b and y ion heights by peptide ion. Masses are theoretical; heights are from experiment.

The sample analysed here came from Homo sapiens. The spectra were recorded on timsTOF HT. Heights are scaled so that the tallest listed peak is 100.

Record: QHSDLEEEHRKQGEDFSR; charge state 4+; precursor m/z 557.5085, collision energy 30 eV
409.219 71 y3
524.246 48 y4
581.268 96 b5
630.316 75 y10^2
694.837 37 y11^2
695.329 100 b11^2
710.310 27 y6
759.358 40 y12^2
823.880 56 y13^2
968.396 35 b8
981.451 59 y16^2

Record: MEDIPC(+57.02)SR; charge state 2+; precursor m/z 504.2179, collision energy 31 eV
376.117 58 b3
422.182 77 y3
519.234 34 y4
632.318 52 y5
747.345 29 y6
876.388 100 y7

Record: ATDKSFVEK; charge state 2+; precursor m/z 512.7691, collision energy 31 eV
522.292 92 y4
609.324 53 y5
737.419 77 y6
749.383 100 b7
852.446 98 y7
953.494 80 y8

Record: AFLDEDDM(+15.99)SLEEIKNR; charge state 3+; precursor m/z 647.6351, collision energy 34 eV
289.162 30 y2
417.257 25 y3
530.341 53 y4
625.806 56 y10^2
659.383 26 y5
683.319 37 y11^2
747.841 20 y12^2
788.426 37 y6
805.354 55 y13^2
861.896 52 y14^2
935.430 100 y15^2
1040.388 23 b9
1250.604 14 y10

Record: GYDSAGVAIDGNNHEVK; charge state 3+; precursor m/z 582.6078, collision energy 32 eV
375.224 49 y3
513.254 56 y9^2
548.773 78 y10^2
551.210 55 b6
598.307 29 y11^2
705.852 100 y14^2
740.369 71 y6
763.366 19 y15^2
797.390 27 y7
912.417 27 y8
1025.501 13 y9
1096.538 37 y10

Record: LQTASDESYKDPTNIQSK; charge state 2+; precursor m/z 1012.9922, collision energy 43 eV
343.198 75 b3
787.431 69 y7
902.458 51 y8
1030.553 51 y9
1193.616 49 y10
1238.554 100 b11

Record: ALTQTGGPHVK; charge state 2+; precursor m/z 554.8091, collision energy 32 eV
286.176 22 b3
480.293 100 y4
515.282 34 b5
537.314 19 y5
594.336 23 y6
695.383 81 y7
823.442 26 y8
924.490 15 y9

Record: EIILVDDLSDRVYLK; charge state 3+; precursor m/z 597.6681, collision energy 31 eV
260.197 100 y2
497.290 38 y8^2
554.803 35 y9^2
612.317 29 y10^2
661.851 70 y11^2
678.430 28 y5
718.393 30 y12^2
774.935 32 y13^2
880.489 18 y7
993.573 13 y8

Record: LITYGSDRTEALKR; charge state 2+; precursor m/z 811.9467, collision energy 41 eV
487.335 40 y4
616.378 50 y5
717.425 81 y6
1007.516 67 b9
1320.679 30 b12
1448.774 100 b13